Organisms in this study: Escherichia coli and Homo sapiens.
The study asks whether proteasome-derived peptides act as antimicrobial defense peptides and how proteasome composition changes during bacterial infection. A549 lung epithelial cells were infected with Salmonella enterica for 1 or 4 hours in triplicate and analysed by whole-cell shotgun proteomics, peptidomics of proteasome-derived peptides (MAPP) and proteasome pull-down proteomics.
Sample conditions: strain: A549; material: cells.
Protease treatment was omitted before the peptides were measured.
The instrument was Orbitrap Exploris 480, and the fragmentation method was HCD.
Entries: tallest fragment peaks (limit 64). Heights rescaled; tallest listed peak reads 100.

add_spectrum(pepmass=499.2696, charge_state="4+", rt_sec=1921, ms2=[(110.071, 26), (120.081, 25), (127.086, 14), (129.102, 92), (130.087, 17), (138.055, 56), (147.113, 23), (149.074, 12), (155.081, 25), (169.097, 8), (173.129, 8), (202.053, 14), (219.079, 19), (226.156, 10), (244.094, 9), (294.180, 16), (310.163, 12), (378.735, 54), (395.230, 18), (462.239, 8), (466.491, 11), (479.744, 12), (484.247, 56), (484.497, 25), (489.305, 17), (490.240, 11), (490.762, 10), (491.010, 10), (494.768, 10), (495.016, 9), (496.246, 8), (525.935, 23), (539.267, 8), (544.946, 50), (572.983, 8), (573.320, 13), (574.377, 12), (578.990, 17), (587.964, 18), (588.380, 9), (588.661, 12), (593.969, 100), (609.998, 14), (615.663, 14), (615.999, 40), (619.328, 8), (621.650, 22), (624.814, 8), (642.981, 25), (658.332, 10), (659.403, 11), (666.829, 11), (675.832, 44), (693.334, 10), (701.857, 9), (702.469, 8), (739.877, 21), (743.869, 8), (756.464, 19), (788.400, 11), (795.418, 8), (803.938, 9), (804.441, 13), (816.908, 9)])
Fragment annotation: y1 +K = 147.113; y4 +KLW = 574.377; y5 +K = 702.469; y13++ = 803.938; y14+++ +K = 578.990; y1-H2O = 129.102; y1-NH3 = 130.087; y13-NH3++ = 795.418; b12-H2O++ = 701.857; parent-H2O++++ = 494.768; parent-NH3++++ = 495.016; y13++ isotope = 804.441
Potential peptides:
1. MQKDSEKNMSIKKLWK 0.90
Elemental formula: C87H148N24O25S2; Error: +0.2 ppm; Share of listed intensity explained: 18%; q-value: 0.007; Protein match: 26S proteasome regulatory subunit 8 (PSMC5, P62195); Taxon: Homo sapiens; Residues the ladder does not order: M1-Q2, D4-I11, K13-W15